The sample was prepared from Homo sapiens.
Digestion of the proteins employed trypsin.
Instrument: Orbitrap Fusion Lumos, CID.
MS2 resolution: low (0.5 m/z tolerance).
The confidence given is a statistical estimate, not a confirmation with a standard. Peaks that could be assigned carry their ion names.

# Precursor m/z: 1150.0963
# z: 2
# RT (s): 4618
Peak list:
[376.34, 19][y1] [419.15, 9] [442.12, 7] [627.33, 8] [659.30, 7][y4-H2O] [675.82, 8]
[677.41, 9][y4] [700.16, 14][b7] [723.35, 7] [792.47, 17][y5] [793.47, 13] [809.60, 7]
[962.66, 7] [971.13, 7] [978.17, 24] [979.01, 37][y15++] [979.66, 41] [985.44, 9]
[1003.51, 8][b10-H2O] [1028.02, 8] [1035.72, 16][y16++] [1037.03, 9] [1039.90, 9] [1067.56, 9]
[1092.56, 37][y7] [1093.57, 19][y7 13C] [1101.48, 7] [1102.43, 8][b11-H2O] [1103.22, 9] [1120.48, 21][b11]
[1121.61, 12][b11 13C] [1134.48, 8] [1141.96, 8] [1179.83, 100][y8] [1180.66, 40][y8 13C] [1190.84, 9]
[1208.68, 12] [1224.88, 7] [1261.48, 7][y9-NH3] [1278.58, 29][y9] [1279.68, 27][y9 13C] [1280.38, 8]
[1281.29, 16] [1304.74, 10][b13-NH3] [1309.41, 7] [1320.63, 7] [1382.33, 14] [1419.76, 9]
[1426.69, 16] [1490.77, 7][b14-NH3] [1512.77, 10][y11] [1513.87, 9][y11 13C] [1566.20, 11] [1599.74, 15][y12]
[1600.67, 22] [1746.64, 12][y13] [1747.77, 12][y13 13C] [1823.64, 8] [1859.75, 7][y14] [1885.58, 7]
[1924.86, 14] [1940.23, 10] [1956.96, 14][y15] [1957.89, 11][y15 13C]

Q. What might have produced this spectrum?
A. SAALPIFSSFVSNWDEATK[TMT6plex]
Conf.: confident
Could also be: n/a